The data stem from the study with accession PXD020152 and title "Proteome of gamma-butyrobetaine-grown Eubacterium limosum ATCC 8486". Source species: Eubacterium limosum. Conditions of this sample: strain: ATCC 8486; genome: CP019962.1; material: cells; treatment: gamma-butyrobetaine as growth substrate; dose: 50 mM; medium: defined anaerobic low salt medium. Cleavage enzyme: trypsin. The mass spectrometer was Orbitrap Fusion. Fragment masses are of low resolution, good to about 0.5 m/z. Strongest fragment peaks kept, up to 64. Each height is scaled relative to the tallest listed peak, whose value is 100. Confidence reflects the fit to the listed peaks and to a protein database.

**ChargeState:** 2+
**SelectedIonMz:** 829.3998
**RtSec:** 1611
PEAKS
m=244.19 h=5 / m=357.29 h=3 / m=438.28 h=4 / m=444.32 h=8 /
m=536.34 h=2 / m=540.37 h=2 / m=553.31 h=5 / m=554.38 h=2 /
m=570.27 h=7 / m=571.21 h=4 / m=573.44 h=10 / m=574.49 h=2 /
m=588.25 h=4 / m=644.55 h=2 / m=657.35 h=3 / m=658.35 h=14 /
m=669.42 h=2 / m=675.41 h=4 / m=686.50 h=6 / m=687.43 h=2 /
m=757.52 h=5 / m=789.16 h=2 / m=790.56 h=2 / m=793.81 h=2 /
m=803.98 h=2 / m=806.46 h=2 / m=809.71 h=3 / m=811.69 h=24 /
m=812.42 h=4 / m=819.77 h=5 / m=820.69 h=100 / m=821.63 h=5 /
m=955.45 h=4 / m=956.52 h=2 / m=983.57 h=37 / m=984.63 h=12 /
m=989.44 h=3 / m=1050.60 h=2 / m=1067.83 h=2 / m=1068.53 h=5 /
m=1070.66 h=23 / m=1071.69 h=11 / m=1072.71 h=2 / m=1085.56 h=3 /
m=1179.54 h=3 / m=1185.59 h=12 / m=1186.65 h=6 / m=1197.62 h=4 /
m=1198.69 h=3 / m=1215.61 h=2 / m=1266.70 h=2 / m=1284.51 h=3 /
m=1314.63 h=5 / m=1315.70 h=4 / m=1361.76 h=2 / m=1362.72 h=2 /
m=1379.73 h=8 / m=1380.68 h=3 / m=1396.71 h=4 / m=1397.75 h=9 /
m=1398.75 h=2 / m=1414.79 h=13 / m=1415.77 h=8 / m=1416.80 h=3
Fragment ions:
  820.69 parent-H2O++
  983.57 y9+
  1070.66 y10+
  1414.79 b13+
  1185.59 y11+
  984.63 y9+ M+1
  1071.69 y10+ M+1
  573.44 y5+
  1397.75 y13-H2O+ or b13-NH3+
  444.32 y4+
  570.27 b5-H2O+
  686.50 y6+
  244.19 y2+
  1068.53 b10-NH3+
  1314.63 y12+
  757.52 y7+
  675.41 b6+
  1197.62 b11-NH3+
  1315.70 y12+ M+1
  1396.71 b13-H2O+
  588.25 b5+
  955.45 b9-NH3+
  1198.69 b11-NH3+ M+1
  357.29 y3+
  1085.56 b10+
  657.35 b6-H2O+
  1284.51 b12-NH3+
  687.43 y6+ M+1
  669.42 y6-NH3+
  956.52 b9-NH3+ M+1
  574.49 y5+ M+1
Candidates:
  QNTEDSPEALESIPK (prob. 99%)
PTMs: none | Theoretical neutral mass: 1656.7843 Da | Precursor error: +0.5 ppm | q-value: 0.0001 | Order not fixed by the main ion series: Q1-T3, P7-E8, P14-K15